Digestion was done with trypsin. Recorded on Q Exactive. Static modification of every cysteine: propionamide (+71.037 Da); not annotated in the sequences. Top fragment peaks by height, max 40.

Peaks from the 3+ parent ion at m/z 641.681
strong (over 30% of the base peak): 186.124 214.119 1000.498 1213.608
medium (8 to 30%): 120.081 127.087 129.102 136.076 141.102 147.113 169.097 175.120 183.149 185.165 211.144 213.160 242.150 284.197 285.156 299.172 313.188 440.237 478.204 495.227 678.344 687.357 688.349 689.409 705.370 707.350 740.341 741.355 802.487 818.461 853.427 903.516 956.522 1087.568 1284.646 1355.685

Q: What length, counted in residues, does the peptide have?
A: 19 residues in total.

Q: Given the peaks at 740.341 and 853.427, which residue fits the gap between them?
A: Here the gap is 113.086, a match for leucine or isoleucine (L/I) with its residue mass of 113.084.

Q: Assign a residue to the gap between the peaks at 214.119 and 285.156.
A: The gap amounts to 71.037; the matching residue is alanine (A) at residue mass 71.037.

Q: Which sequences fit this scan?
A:
1. NVAGLLAAGGVFLNADHQR	99%

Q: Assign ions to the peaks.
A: 120.081 [immonium F]; 175.120 [y1]; 186.124 [a2]; 214.119 [b2]; 242.150 [int AGL]; 284.197 [int GLL]; 285.156 [b3]; 299.172 [int LNA]; 313.188 [int LAAG]; 440.237 [y3]; 678.344 [y13++]; 740.341 [y6]; 853.427 [y7]; 1000.498 [y8]; 1213.608 [y11]; 1284.646 [y12]; 1355.685 [y13]

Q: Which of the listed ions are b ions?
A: b2 and b3.